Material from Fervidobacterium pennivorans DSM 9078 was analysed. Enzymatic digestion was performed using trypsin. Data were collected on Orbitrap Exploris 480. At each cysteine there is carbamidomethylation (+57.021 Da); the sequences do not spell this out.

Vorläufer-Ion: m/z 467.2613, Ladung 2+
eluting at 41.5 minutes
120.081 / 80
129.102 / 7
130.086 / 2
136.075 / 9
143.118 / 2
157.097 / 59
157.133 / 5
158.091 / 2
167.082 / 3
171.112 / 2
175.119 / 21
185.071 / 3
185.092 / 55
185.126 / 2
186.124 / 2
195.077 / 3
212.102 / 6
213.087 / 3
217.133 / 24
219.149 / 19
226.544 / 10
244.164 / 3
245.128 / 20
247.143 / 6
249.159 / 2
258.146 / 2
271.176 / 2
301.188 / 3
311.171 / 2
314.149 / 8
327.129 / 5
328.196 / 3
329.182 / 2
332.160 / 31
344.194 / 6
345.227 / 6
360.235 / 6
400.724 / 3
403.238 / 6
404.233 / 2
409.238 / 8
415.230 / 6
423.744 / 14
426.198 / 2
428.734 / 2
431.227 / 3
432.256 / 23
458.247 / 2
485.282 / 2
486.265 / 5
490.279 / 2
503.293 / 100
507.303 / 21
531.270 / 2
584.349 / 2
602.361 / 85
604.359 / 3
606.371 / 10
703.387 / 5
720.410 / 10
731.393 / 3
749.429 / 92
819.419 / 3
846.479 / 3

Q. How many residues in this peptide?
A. Residues: 9.

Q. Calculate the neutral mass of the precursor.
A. Subtract 1.00728 from the m/z and multiply the result by 2: 932.508 Da.

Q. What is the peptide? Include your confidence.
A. SPFVASGIR 99%

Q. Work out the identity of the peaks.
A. 503.29: y5, 749.43: y7, 602.36: y6, 120.08: immonium F, 157.10: a2, 185.09: b2, 332.16: b3, 217.13: internal PF-CO, 432.26: y4, 175.12: y1, 245.13: internal PF, 219.15: internal FV-CO, 423.74: y8++, 314.15: b3-H2O, 345.23: y3, 415.23: y4-NH3, 247.14: internal FV, 344.19: internal PFV, 486.27: y5-NH3, 431.23: b4, 846.48: y8, 167.08: b2-H2O, 328.20: y3-NH3, 171.11: internal VA, 329.18: internal ASGI, 485.28: y5-H2O, 143.12: internal VA-CO, 584.35: y6-H2O, 271.18: y2-NH3, 158.09: y1-NH3, 258.15: internal VAS

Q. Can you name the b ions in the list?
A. b2, b3 and b4.

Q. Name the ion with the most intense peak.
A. Assignment for m/z 503.293: y5, i.e. the last 5 residues (ASGIR), charge 1+.